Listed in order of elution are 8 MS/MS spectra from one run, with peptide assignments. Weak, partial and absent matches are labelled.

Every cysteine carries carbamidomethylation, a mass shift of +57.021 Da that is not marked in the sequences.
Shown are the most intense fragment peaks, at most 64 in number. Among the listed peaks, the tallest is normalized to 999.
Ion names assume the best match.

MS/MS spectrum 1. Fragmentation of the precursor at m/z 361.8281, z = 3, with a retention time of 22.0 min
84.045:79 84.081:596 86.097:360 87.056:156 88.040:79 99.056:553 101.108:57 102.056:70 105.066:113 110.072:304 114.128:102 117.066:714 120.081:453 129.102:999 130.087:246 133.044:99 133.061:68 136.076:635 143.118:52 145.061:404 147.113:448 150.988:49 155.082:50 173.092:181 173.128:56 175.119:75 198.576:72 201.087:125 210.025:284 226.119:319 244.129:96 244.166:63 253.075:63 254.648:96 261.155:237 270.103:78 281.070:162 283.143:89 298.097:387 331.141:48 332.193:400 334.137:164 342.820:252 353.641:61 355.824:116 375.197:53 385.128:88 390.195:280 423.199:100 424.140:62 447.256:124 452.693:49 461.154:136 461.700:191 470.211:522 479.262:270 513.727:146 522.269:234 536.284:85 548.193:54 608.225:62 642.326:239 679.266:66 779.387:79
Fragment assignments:
y1 +K: 147.113
y2 +N: 261.155
y3 +A: 332.193
y4 +F: 479.262
y5 +Y: 642.326
y6 +H: 779.387
y6^2: 390.195
y7^2 +C: 470.211
y8^2 +S: 513.727
y8^3: 342.820
b2 +GS: 145.061
y1-H2O: 129.102
y1-NH3: 130.087
y2-NH3: 244.129
y7-NH3^2: 461.700
b4-H2O: 424.140
a2: 117.066
parent-H2O^3: 355.824
int. CH-CO: 270.103
int. CH: 298.097
int. SCH: 385.128
int. SCHY: 548.193
int. CHYF: 608.225
imm(K-NH3): 84.081
imm(N): 87.056
imm(K): 101.108
imm(H): 110.072
imm(F): 120.081
imm(C(cam)): 133.044
imm(Y): 136.076
Proposed peptide: GSCHYFANK (very high, 99%)

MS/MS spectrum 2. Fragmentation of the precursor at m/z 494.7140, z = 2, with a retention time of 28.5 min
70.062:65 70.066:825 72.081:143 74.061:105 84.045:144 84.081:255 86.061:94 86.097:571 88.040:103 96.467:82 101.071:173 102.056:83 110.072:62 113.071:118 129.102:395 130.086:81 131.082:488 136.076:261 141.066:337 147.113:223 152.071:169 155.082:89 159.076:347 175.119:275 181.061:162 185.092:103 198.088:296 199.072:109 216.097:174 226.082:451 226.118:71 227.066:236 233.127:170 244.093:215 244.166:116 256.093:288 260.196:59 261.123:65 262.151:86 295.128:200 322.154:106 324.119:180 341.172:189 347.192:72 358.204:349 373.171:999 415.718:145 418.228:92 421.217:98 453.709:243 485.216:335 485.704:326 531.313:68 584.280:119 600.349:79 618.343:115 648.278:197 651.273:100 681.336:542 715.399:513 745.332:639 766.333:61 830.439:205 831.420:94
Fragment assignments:
y1 +R: 175.119
y2 +M(ox): 322.154
y3 +Y: 485.216
y4 +Y: 648.278
y5 +P: 745.332
y5^2: 373.171
b2 +QD: 244.093
y3-CH4SO: 421.217
y4-CH4SO: 584.280
y5-CH4SO: 681.336
y5-CH4SO^2: 341.172
b2-H2O: 226.082
b2-NH3: 227.066
b3-NH3: 324.119
a1: 101.071
a2: 216.097
parent-H2O^2: 485.704
imm(P): 70.066
imm(Q-NH3): 84.045
imm(D): 88.040
imm(Y): 136.076
Proposed peptide: QDPYYM(ox)R (very high, 99%)
Further peaks fit a co-eluting peptide: GTDPSLAAEK/2 at m/z 494.75, with y1 147.113, b2 159.076, y3 347.192, y4 418.228, y5 531.313, y6 618.343, y7 715.399

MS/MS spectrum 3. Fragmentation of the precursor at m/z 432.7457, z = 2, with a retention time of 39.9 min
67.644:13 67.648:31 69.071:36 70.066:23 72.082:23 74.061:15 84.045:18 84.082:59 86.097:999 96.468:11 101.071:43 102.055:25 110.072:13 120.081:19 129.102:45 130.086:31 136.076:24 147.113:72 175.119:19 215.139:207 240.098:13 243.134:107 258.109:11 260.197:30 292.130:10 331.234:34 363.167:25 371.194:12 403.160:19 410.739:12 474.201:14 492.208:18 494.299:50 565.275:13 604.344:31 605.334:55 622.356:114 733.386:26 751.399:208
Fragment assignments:
y1 +K: 147.113
y2 +L: 260.197
y3 +A: 331.234
y4 +Y: 494.299
y5 +Q: 622.356
y6 +E: 751.399
b2 +IE: 243.134
b3 +Q: 371.194
y1-H2O: 129.102
y1-NH3: 130.086
y5-NH3: 605.334
y6-H2O: 733.386
a2: 215.139
int. EQ-H2O: 240.098
int. EQ: 258.109
int. QY: 292.130
int. QYA: 363.167
int. EQYA: 492.208
imm(E-H2O): 84.045
imm(K-NH3): 84.082
imm(L/I): 86.097
imm(Q): 101.071
imm(E): 102.055
imm(Y): 136.076
Proposed peptide: IEQYALK (moderate, 75%) or LEQYAIK (very low, 20%)
These differ only by I and L, which have the same mass.

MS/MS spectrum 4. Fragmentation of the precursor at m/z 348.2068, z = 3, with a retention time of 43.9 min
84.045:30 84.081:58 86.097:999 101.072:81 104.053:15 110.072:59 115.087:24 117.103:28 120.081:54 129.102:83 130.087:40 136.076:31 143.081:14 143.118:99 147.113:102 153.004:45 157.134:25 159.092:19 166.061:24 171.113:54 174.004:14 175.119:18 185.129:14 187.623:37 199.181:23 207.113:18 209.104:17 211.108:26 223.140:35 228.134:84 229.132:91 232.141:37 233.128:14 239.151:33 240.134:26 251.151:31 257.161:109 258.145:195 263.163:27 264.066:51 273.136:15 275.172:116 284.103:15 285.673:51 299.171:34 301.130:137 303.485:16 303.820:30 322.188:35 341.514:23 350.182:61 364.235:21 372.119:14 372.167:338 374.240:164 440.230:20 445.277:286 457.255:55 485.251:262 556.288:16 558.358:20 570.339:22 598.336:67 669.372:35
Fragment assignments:
y1 +K: 147.113
y2 +Q: 275.172
y3 +V: 374.240
y3^2: 187.623
y4 +A: 445.277
y4^2: 223.140
y5 +L: 558.358
b2 +YH: 301.130
b3 +A: 372.167
b4 +L: 485.251
b5 +L: 598.336
b6 +A: 669.372
y1-H2O: 129.102
y1-NH3: 130.087
y2-H2O: 257.161
y2-NH3: 258.145
a2: 273.136
a4: 457.255
a5: 570.339
int. AV-CO: 143.118
int. AL-CO: 157.134
int. AV: 171.113
int. AL: 185.129
int. HA: 209.104
int. VQ: 228.134
int. AVQ: 299.171
int. HAL: 322.188
imm(Q-NH3): 84.045
imm(K-NH3): 84.081
imm(L/I): 86.097
imm(Q): 101.072
imm(H): 110.072
imm(Y): 136.076
Proposed peptide: YHALLAVQK (very high, 99%)

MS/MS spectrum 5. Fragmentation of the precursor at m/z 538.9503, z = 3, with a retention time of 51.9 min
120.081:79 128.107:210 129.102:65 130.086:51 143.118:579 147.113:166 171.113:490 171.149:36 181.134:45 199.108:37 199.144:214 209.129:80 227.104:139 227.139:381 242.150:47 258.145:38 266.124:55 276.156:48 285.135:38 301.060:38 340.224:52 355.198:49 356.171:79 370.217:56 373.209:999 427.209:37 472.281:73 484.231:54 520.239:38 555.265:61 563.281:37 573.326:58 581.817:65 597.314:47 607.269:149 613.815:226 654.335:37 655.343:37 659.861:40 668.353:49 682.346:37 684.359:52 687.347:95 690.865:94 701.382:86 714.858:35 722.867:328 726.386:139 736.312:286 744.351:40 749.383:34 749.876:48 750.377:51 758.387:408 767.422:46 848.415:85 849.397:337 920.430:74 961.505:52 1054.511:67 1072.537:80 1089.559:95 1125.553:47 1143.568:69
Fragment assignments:
y1 +K: 147.113
y2 +E: 276.156
y3 +P: 373.209
y4 +V: 472.281
y5 +T: 573.326
y6 +Q: 701.382
y7 +M(ox): 848.415
y8 +I: 961.505
y9 +Q: 1089.559
y10^2 +H: 613.815
y11^2 +F: 687.347
y12^2 +A: 722.867
y13^2 +A: 758.387
b2 +VA: 171.113
b3 +A: 242.150
b6 +FHQ: 654.335
b7 +I: 767.422
b10 +M(ox)QT: 1143.568
y1-H2O: 129.102
y1-NH3: 130.086
y2-H2O: 258.145
y3-H2O: 355.198
y6-NH3: 684.359
y9-NH3: 1072.537
y10-CH4SO^2: 581.817
y12-CH4SO^2: 690.865
y13-CH4SO^2: 726.386
y13-H2O^2: 749.383
y13-NH3^2: 749.876
b10-H2O: 1125.553
b10-H2O^2: 563.281
a2: 143.118
int. PE-CO: 199.108
int. PE: 227.104
int. HQ: 266.124
int. FH: 285.135
int. AFH: 356.171
int. AAFH: 427.209
int. AFHQ: 484.231
imm(F): 120.081
y13-NH3^2 isotope: 750.377
Proposed peptide: VAAFHQIM(ox)QTVPEK (very high, 99%)

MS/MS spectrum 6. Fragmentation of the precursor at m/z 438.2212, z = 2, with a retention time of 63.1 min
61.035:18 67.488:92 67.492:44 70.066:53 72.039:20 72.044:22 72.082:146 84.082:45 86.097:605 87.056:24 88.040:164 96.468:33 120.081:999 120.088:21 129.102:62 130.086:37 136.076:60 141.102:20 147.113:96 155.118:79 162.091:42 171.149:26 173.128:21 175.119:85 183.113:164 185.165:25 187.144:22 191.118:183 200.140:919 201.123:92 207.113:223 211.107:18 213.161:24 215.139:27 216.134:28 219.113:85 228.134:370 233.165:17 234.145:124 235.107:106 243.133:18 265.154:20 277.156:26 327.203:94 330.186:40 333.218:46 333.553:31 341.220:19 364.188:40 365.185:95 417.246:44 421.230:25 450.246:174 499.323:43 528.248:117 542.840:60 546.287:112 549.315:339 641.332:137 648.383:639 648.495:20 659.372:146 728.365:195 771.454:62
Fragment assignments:
y1 +K: 147.113
y2 +S: 234.145
y3 +M: 365.185
y4 +Y: 528.248
y5 +I: 641.332
y6 +S: 728.365
b2 +FS: 235.107
y1-H2O: 129.102
y1-NH3: 130.086
y2-H2O: 216.134
a2: 207.113
int. SIY: 364.188
imm(K-NH3): 84.082
imm(L/I): 86.097
imm(F): 120.081
imm(Y): 136.076
Proposed peptide: FSIYMSK (high, 95%)

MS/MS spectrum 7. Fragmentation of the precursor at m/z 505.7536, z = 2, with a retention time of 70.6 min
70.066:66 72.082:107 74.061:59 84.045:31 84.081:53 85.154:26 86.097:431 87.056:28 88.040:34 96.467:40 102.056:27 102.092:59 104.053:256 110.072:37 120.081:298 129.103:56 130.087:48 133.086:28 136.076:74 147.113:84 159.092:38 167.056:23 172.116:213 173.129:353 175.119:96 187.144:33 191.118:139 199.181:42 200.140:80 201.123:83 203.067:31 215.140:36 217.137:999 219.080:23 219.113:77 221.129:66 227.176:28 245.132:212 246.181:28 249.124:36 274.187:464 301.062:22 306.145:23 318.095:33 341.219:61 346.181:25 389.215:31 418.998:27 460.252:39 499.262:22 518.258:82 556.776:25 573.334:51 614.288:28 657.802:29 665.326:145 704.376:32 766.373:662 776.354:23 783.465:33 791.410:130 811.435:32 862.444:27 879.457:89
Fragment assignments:
y1 +R: 175.119
y2 +V: 274.187
y3 +D: 389.215
y4 +E: 518.258
y5 +F: 665.326
y6 +T: 766.373
y7 +I: 879.457
b2 +MI: 245.132
b3 +T: 346.181
a2: 217.137
int. IT-CO: 187.144
int. IT: 215.140
int. TF-CO: 221.129
int. TF: 249.124
imm(V): 72.082
imm(T): 74.061
imm(E-H2O): 84.045
imm(L/I): 86.097
imm(D): 88.040
imm(E): 102.056
imm(M): 104.053
imm(F): 120.081
Proposed peptide: MITFEDVR (very high, 99%)

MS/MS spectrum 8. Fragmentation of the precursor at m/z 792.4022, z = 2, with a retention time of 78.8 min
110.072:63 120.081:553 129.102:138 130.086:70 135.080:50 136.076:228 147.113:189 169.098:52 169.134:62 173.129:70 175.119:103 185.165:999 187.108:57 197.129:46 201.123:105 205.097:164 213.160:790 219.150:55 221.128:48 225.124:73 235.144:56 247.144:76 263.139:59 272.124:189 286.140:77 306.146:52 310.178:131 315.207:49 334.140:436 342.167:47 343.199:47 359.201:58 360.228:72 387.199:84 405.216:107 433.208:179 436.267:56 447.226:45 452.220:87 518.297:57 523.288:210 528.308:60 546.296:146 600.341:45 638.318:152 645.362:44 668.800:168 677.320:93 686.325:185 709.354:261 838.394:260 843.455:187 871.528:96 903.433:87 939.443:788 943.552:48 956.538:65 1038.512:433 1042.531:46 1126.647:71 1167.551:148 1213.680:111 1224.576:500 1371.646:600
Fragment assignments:
y1 +K: 147.113
y2 +Y: 310.178
y5 +GGV: 523.288
y6 +D: 638.318
y7 +A: 709.354
y8 +E: 838.394
y9 +T: 939.443
y10 +V: 1038.512
y11 +E: 1167.551
y12 +G: 1224.576
y13 +F: 1371.646
y13^2: 686.325
b2 +LV: 213.160
b3 +F: 360.228
b5 +GE: 546.296
b6 +V: 645.362
y1-H2O: 129.102
y1-NH3: 130.086
y13-H2O^2: 677.320
a2: 185.165
a5: 518.297
int. VT-CO: 173.129
int. VT: 201.123
int. FG: 205.097
int. VF-CO: 219.150
int. VY-CO: 235.144
int. VF: 247.144
int. VY: 263.139
int. GEV: 286.140
int. FGE: 334.140
int. VFGE: 433.208
imm(F): 120.081
imm(Y): 136.076
Proposed peptide: LVFGEVTEADGGVYK (very high, 99%)

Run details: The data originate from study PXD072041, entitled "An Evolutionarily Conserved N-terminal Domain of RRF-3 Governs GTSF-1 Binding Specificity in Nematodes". Species in the dataset: Caenorhabditis briggsae and Pristionchus pacificus. Conditions of this sample: material: whole animals (gravid adults); genotype: wild type; treatment: IgG control (rabbit IgG); time: adult; extract: immunoprecipitation. For digestion, trypsin was used. Fragmentation was carried out by HCD, with Q Exactive Plus as the instrument.